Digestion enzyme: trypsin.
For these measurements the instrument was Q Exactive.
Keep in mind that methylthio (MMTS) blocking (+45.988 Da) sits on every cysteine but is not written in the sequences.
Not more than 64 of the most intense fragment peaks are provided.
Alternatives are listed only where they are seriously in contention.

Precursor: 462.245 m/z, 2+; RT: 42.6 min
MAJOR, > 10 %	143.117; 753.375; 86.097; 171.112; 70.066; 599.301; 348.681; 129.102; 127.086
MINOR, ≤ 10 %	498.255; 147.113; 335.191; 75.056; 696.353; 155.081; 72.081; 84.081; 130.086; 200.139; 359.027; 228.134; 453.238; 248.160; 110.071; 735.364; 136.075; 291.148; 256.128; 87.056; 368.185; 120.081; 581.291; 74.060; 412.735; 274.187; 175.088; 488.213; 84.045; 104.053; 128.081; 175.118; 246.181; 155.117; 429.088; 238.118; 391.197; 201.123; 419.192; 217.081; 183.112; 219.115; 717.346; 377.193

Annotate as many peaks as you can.
147.113 y1, 248.160 y2, 335.191 y3, 498.255 y4, 599.301 y5, 696.353 y6, 348.681 y6++, 753.375 y7, 377.193 y7++, 171.112 b2, 228.134 b3, 129.102 y1-H2O, 130.086 y1-NH3, 581.291 y5-H2O, 291.148 y5-H2O++, 735.364 y7-H2O, 368.185 y7-H2O++, 143.117 a2, 200.139 a3, 453.238 parent-H2O++, 127.086 internal GP-CO, 155.081 internal GP, 238.118 internal GPT-H2O, 256.128 internal GPT, 419.192 internal GPTY, 70.066 immonium P, 74.060 immonium T, 84.081 immonium K-NH3, 86.097 immonium L/I, 136.075 immonium Y

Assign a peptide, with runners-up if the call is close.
{"GIGPTYSTK": "99%"}